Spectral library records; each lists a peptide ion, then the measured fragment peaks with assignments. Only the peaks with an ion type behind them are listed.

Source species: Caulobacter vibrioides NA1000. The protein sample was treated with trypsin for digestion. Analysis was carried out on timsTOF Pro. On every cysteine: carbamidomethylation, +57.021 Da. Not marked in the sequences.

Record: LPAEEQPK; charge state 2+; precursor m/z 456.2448
244.163 ... 0.087 [y2]
354.215 ... 0.064 [y3-H2O]
390.699 ... 0.021 [y7-H2O^2]
411.226 ... 0.023 [b4]
501.264 ... 0.113 [y4]
555.240 ... 0.091 [internal PAEEQ]
630.311 ... 0.310 [y5]
668.326 ... 0.022 [b6]
701.346 ... 0.481 [y6]
780.393 ... 0.044 [y7-H2O]
798.400 ... 1.000 [y7]
911.486 ... 0.114 [parent]
Reliability: 0.99

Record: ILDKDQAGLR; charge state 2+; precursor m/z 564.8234
342.201 ... 0.043 [b3]
385.710 ... 0.030 [y7-NH3^2]
394.231 ... 0.030 [y7^2]
416.262 ... 0.050 [y4]
443.232 ... 0.035 [y8-NH3^2]
451.738 ... 0.085 [y8^2]
470.305 ... 0.031 [b4]
508.282 ... 0.260 [y9^2]
544.317 ... 0.386 [y5]
555.820 ... 0.029 [parent-H2O^2]
585.333 ... 0.145 [b5]
659.346 ... 0.421 [y6]
787.446 ... 0.087 [y7]
902.472 ... 0.379 [y8]
1015.564 ... 0.046 [y9]
1128.639 ... 1.000 [parent]
Reliability: 0.99

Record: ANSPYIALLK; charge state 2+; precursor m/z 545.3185
260.198 ... 0.034 [y2]
373.283 ... 0.055 [y3]
374.208 ... 0.115 [internal PYI]
444.315 ... 0.247 [y4]
445.246 ... 0.050 [internal PYIA]
452.778 ... 0.043 [y8^2]
533.239 ... 0.033 [b5]
557.400 ... 0.415 [y5]
558.331 ... 0.173 [internal PYIAL]
646.321 ... 0.032 [b6]
720.472 ... 0.255 [y6]
817.518 ... 1.000 [y7]
886.535 ... 0.291 [y8-H2O]
904.552 ... 0.096 [y8]
1000.579 ... 0.187 [y9-H2O]
Reliability: 0.99

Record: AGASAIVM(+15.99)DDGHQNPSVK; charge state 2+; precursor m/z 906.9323
333.212 ... 0.018 [y3]
358.173 ... 0.023 [b5]
430.268 ... 0.021 [y4]
453.245 ... 0.046 [b6-H2O]
471.254 ... 0.060 [b6]
544.307 ... 0.037 [y5]
570.334 ... 0.020 [b7]
622.277 ... 0.013 [y11^2]
671.802 ... 0.015 [y12^2]
692.302 ... 0.011 [b14^2]
696.346 ... 0.011 [y13-CH4SO^2]
699.349 ... 0.011 [b8-H2O]
728.343 ... 0.013 [y13^2]
763.872 ... 0.049 [y14^2]
807.388 ... 0.023 [y15^2]
832.399 ... 0.014 [b9]
874.928 ... 0.052 [parent-CH4SO^2]
898.427 ... 0.016 [parent-NH3^2]
1243.535 ... 0.034 [y11]
1812.855 ... 1.000 [parent]
Reliability: 0.99

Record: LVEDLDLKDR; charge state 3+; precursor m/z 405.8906
273.116 ... 0.064 [y2-NH3]
290.143 ... 0.136 [y2]
323.684 ... 0.091 [y5^2]
400.234 ... 0.088 [y3-H2O]
401.217 ... 0.172 [y3-NH3]
418.245 ... 0.422 [y3]
437.732 ... 0.139 [y7^2]
439.224 ... 0.084 [b4-H2O]
473.191 ... 0.049 [internal EDLD]
514.303 ... 0.052 [y4-NH3]
531.322 ... 0.516 [y4]
551.795 ... 0.051 [y9^2]
628.342 ... 0.287 [y5-H2O]
646.354 ... 1.000 [y5]
759.438 ... 0.512 [y6]
856.456 ... 0.045 [y7-H2O]
874.460 ... 0.507 [y7]
985.492 ... 0.515 [y8-H2O]
1003.507 ... 0.280 [y8]
Reliability: 0.99